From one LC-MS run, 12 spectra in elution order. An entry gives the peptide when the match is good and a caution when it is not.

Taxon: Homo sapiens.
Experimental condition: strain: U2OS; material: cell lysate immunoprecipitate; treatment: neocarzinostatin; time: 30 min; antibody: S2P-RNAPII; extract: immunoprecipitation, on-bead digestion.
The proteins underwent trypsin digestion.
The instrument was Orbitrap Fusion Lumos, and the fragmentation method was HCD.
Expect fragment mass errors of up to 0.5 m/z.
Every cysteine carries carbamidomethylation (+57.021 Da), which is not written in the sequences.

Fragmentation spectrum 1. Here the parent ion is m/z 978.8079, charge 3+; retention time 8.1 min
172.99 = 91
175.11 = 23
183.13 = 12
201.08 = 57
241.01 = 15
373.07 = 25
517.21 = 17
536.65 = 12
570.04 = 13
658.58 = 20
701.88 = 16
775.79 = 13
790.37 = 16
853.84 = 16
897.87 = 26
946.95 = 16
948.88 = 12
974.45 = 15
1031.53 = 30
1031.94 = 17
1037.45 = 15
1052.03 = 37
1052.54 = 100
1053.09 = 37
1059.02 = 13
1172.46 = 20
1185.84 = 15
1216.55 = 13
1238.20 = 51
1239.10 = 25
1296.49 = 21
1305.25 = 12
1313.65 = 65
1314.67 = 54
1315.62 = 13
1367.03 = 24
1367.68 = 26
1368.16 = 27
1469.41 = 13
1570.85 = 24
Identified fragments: [(175.11, "y1"), (974.45, "y8"), (1031.53, "y9"), (1216.55, "y11"), (1313.65, "y12"), (853.84, "y15^2"), (570.04, "y15^3"), (897.87, "y16^2"), (946.95, "y17^2"), (1052.54, "y19^2"), (701.88, "y19^3"), (1238.20, "y22^2"), (1367.03, "y24^2"), (201.08, "b2"), (1296.49, "y12-NH3"), (183.13, "b2-H2O"), (172.99, "a2"), (1314.67, "y12+i")]
Rank 1: SLEEDQEPIVSHQKPGKGHSNAFQDR isolated at M+1
Est. probability: 90%
Intensity explained: 60%; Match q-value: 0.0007; Protein's organism: Homo sapiens

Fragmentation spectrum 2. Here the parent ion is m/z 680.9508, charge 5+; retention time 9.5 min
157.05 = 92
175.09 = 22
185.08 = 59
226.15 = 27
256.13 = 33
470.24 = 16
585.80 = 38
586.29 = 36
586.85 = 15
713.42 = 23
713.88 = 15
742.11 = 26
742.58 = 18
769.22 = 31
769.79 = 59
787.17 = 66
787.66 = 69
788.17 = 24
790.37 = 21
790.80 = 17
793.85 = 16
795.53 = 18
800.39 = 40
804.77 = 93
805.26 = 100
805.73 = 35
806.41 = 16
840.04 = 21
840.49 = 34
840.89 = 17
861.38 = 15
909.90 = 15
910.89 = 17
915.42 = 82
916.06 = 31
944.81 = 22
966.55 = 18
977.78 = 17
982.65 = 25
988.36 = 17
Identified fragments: [(175.09, "y1"), (915.42, "y8"), (585.80, "y11^2"), (713.42, "y14^2"), (742.11, "y15^2"), (790.37, "y16^2"), (840.49, "y25^3"), (982.65, "y29^3"), (185.08, "b2"), (256.13, "b3"), (910.89, "b19^2"), (988.36, "b21^2"), (157.05, "a2 or y1-H2O"), (966.55, "y20^2 or b11-NH3")]
Rank 1: ALAAGADSPKTEEARPSPAPGPGTPTGTPTRTPSR isolated at M+1
Est. probability: 90%
Intensity explained: 37%; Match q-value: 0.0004; Protein's organism: Homo sapiens

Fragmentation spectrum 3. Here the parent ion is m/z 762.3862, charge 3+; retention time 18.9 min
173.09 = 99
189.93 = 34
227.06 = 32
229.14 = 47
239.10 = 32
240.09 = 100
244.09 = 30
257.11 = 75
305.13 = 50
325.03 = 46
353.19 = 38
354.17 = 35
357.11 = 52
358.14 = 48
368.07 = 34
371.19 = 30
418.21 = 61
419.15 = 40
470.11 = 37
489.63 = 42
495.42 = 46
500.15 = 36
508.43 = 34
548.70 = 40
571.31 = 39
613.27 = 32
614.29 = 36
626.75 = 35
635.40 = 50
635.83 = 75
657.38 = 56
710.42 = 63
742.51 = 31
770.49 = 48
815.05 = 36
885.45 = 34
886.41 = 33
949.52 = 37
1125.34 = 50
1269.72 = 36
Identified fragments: [(189.93, "y2"), (305.13, "y3"), (418.21, "y4"), (244.09, "b2"), (657.38, "b6"), (770.49, "b7"), (885.45, "b8"), (571.31, "b10^2"), (1269.72, "b11"), (635.40, "b11^2"), (742.51, "b13^2"), (495.42, "b13^3")]
Rank 1: SRGKVEIDQQQLTQQQLN[Deamidated]GN
Est. probability: 70%

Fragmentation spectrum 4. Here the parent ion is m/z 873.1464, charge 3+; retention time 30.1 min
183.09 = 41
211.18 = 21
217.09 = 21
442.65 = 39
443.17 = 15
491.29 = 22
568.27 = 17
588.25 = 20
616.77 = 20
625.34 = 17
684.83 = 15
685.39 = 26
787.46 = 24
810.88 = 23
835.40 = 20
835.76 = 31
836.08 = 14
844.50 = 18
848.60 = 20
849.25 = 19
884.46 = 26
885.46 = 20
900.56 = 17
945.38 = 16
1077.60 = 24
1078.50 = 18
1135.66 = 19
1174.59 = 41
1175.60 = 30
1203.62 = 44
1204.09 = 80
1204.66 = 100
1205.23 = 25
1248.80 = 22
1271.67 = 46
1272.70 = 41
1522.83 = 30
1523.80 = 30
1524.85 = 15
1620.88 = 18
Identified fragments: [(1077.60, "y9"), (1174.59, "y10"), (1271.67, "y11"), (684.83, "y12^2"), (1522.83, "y14"), (1204.09, "y23^2"), (211.18, "b2"), (900.56, "b9"), (1248.80, "b13"), (625.34, "b13^2"), (183.09, "a2"), (835.40, "y7-NH3 or y24^3"), (1078.50, "y9+i"), (1175.60, "y10+i"), (1272.70, "y11+i"), (1523.80, "y14+i")]
Rank 1: LPPGRKPPGPPPGPPPPQVVQMYGR isolated at M+1
Est. probability: 90%
Intensity explained: 45%; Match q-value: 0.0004; Protein's organism: Homo sapiens

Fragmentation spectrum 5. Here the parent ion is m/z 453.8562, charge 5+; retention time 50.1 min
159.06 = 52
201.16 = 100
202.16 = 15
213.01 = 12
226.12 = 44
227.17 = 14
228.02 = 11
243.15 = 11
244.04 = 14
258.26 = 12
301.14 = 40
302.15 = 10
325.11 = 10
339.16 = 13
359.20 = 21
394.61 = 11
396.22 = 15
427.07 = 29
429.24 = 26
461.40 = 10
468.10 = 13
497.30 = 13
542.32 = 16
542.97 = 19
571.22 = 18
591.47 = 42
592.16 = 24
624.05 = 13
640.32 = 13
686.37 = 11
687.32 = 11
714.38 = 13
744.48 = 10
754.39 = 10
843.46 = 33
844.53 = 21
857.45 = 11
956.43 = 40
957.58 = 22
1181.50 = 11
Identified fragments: [(244.04, "y2"), (301.14, "y3"), (258.26, "y5^2"), (542.32, "y10^2"), (1181.50, "b11"), (591.47, "b11^2"), (394.61, "b11^3"), (226.12, "y2-H2O"), (497.30, "y5-H2O")]
Rank 1: VQTPEVDVKGKKPDIDITGPK isolated at M+1
Est. probability: 90%
Intensity explained: 24%; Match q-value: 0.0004; Protein's organism: Homo sapiens

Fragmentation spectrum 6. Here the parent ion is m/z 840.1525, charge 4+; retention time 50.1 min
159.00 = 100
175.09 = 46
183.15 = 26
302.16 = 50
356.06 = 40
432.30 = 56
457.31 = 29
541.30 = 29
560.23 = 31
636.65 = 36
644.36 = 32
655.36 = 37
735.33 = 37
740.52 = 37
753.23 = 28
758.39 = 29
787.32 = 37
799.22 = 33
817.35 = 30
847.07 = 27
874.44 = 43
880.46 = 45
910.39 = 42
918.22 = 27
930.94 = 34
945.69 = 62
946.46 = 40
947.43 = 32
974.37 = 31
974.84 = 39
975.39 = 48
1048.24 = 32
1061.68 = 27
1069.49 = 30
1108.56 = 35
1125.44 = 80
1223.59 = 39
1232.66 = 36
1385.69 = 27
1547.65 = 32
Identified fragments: [(175.09, "y1"), (432.30, "y3"), (560.23, "y4"), (874.44, "y6"), (1108.56, "y8"), (1223.59, "y9"), (930.94, "y15^2"), (910.39, "b16^2"), (974.84, "b18^2"), (1125.44, "b20^2"), (1061.68, "b27^3"), (918.22, "y23-NH3^3 or y23-H2O^3"), (945.69, "y7 or b17^2"), (159.00, "immonium W")]
Rank 1: KGSWEPWSRPVGEPPEAGWDYAQWKQER isolated at M+1
Est. probability: 90%
Intensity explained: 43%; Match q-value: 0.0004; Protein's organism: Homo sapiens

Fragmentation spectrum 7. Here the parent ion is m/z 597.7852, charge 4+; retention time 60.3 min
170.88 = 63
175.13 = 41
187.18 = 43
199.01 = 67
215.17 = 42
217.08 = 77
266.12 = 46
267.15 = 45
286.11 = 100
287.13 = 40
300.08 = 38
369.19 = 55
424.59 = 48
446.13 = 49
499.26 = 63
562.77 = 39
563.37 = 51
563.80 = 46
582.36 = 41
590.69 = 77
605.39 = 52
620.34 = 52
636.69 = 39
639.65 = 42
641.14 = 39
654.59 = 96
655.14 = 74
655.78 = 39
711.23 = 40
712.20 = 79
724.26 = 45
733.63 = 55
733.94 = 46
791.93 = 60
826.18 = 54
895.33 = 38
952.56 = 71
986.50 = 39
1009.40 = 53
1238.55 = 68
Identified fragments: [(266.12, "b2"), (1009.40, "b8"), (562.77, "b9^2"), (654.59, "b11^2"), (711.23, "b12^2")]
Rank 1: KHGAEHYWDLALSESVLESTD isolated at M+1
Est. probability: 55%

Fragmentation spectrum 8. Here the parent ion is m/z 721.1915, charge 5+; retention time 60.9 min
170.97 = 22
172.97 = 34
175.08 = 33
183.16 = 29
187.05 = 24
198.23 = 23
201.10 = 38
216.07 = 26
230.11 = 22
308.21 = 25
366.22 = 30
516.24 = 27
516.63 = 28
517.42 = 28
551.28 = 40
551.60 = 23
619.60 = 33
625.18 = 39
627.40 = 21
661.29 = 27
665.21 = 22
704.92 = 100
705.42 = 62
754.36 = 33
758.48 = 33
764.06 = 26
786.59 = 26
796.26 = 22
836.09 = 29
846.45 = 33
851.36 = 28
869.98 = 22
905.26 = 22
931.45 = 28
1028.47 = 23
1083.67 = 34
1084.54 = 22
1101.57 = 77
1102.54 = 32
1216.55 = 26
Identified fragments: [(175.08, "y1"), (516.24, "y4"), (366.22, "y6^2"), (846.45, "y7"), (1101.57, "y10"), (551.28, "y10^2"), (704.92, "y13^2"), (201.10, "b2"), (1028.47, "b9"), (764.06, "b20^3"), (627.40, "y5-NH3"), (183.16, "b2-H2O"), (172.97, "a2"), (1102.54, "y10+i")]
Rank 1: VTIKIDENDVSKPLQIFHDPPLPASDSKLVER isolated at M+1
Est. probability: 90%
Intensity explained: 43%; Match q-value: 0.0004; Protein's organism: Homo sapiens

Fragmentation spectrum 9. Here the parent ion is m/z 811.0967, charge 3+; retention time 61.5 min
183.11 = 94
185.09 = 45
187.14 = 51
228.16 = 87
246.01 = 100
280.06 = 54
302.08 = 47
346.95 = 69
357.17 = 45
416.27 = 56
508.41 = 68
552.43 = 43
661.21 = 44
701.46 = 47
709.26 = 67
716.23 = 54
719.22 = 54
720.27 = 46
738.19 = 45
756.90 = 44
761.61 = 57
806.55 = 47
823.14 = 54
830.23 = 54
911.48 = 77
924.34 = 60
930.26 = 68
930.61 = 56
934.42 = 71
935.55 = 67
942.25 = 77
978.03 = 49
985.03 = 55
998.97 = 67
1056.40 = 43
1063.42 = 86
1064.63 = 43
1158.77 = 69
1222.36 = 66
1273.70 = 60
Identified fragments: [(246.01, "y2"), (416.27, "y4"), (719.22, "y7"), (806.55, "y8"), (1063.42, "y10"), (1273.70, "y12"), (228.16, "b2"), (1056.40, "b9")]
Rank 1: KVFGFDSFKTPLQESATMAVVK isolated at M+1
Est. probability: 90%
Intensity explained: 22%; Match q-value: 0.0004; Protein's organism: Homo sapiens

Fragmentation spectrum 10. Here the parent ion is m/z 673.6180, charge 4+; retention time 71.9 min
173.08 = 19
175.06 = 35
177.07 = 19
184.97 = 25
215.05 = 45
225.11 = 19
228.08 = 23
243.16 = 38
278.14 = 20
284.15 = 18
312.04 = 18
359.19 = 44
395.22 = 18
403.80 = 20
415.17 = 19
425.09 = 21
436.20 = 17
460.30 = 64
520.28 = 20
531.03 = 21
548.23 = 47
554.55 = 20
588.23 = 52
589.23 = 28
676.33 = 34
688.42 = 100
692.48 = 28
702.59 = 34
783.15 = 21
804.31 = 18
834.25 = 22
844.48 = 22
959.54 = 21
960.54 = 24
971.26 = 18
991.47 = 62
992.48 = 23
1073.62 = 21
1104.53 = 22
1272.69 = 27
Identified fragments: no assignments
Rank 1: none found

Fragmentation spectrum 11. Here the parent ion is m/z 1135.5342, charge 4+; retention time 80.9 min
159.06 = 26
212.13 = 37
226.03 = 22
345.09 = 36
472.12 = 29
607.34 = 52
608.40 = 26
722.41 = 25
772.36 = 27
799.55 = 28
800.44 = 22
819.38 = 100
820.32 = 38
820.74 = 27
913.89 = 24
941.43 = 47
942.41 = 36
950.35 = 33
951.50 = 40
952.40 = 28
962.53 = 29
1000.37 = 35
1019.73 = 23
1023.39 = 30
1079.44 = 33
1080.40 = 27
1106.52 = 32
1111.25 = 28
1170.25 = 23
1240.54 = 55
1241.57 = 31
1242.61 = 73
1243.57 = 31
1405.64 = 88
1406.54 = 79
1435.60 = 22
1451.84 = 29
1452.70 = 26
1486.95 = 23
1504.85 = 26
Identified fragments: [(345.09, "y3"), (607.34, "y5"), (722.41, "y6"), (819.38, "y7"), (950.35, "y8"), (1079.44, "y9"), (1242.61, "y10"), (1405.64, "y11"), (1504.85, "y12"), (799.55, "b8"), (962.53, "b9"), (1240.54, "b11"), (1451.84, "b13 or b26-H2O^2"), (159.06, "immonium W"), (608.40, "y5+i"), (820.32, "y7+i"), (1080.40, "y9+i"), (1241.57, "b11+i"), (1243.57, "y10+i"), (1406.54, "y11+i")]
Rank 1: KVTANTAIYYDPNPQSTVVAEDQEWVNVYYEMPDFDVAR isolated at M+1
Est. probability: 85%
Intensity explained: 60%; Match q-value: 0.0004; Protein's organism: Homo sapiens

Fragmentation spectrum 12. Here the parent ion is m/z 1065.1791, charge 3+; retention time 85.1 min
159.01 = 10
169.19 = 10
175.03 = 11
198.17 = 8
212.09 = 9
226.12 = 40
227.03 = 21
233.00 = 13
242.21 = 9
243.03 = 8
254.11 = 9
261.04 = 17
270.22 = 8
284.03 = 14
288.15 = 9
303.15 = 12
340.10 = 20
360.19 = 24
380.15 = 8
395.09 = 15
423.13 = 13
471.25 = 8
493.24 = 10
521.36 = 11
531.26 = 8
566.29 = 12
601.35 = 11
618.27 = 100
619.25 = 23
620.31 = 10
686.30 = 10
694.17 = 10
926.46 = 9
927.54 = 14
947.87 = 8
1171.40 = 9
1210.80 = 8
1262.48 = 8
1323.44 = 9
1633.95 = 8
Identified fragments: [(521.36, "y5"), (618.27, "y6"), (288.15, "b2"), (226.12, "b3^2"), (566.29, "b4"), (261.04, "y2-H2O"), (601.35, "y6-NH3"), (270.22, "b2-H2O"), (927.54, "b15-H2O^2"), (423.13, "a3"), (159.01, "immonium W"), (619.25, "y6+i")]
Rank 1: WTYDPYVPEPVPWLKSEISSTVPQGGME isolated at M+1
Est. probability: 60%